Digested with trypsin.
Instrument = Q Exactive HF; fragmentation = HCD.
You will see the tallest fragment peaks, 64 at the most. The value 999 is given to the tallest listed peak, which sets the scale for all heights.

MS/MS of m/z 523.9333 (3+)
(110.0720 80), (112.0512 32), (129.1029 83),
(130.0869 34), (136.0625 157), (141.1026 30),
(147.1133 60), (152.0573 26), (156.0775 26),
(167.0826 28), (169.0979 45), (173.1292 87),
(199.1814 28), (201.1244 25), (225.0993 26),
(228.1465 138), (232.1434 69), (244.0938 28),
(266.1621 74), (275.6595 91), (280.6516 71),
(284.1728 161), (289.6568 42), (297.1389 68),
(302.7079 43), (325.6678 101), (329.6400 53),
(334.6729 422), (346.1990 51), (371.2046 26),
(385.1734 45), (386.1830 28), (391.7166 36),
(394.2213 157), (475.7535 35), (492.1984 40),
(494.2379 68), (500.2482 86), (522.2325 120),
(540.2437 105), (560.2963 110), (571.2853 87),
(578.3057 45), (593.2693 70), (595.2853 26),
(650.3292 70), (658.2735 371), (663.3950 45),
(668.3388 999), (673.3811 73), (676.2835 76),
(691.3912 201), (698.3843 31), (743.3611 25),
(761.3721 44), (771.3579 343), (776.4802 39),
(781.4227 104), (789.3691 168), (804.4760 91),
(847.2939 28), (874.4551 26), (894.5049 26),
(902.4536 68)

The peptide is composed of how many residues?
Peptide length = 14 residues.

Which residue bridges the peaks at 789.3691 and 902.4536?
Delta = 113.0845; match: leucine or isoleucine (L/I) (residue mass 113.0841).

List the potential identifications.
RAPS[Phospho]PSLLPASEHK
Probability: 99%

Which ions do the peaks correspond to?
147.1133 → y_1+
284.1728 → y_2+
500.2482 → y_4+
571.2853 → y_5+
668.3388 → y_6+
334.6729 → y_6++
781.4227 → y_7+
894.5049 → y_8+
228.1465 → b_2+
492.1984 → b_4+
676.2835 → b_6+
789.3691 → b_7+
902.4536 → b_8+
129.1029 → y_1-H2O+
130.0869 → y_1-NH3+
266.1621 → y_2-H2O+
650.3292 → y_6-H2O+
325.6678 → y_6-H2O++
394.2213 → b_4-H3PO4+
578.3057 → b_6-H3PO4+
658.2735 → b_6-H2O+
289.6568 → b_6-H3PO4++
329.6400 → b_6-H2O++
691.3912 → b_7-H3PO4+
771.3579 → b_7-H2O+
346.1990 → b_7-H3PO4++
386.1830 → b_7-H2O++
804.4760 → b_8-H3PO4+
761.3721 → a_7+
874.4551 → a_8+
141.1026 → internal AP-CO
169.0979 → internal AP
173.1292 → internal SL-CO
201.1244 → internal SL
385.1734 → internal PASE
522.2325 → internal PASEH
110.0720 → immonium H